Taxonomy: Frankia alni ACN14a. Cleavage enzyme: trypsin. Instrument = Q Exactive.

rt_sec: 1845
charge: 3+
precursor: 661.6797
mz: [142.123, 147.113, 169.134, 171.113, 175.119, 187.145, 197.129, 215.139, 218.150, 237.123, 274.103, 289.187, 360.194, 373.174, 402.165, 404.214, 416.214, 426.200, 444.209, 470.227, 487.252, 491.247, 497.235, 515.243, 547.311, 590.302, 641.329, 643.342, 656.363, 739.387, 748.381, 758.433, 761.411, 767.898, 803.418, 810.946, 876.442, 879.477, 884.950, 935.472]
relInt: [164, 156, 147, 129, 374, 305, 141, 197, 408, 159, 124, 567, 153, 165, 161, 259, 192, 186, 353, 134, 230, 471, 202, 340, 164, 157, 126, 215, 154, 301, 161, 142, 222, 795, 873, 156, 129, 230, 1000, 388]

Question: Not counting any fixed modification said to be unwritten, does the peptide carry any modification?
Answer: None.

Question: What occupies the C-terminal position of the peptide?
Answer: Residue: arginine (R).

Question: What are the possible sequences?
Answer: LTYAGPVHDRDFHVTVR
Est. probability: 0.99
Also possible: nothing close

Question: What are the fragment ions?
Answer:
m/z 175.119: y1
m/z 187.145: a2
m/z 197.129: b2-H2O
m/z 215.139: b2
m/z 360.194: b3-H2O
m/z 590.302: y15+++
m/z 641.329: y10++
m/z 739.387: y12++
m/z 758.433: y6
m/z 767.898: y13++
m/z 803.418: y14++
m/z 876.442: y15-NH3++
m/z 884.950: y15++
m/z 935.472: y16++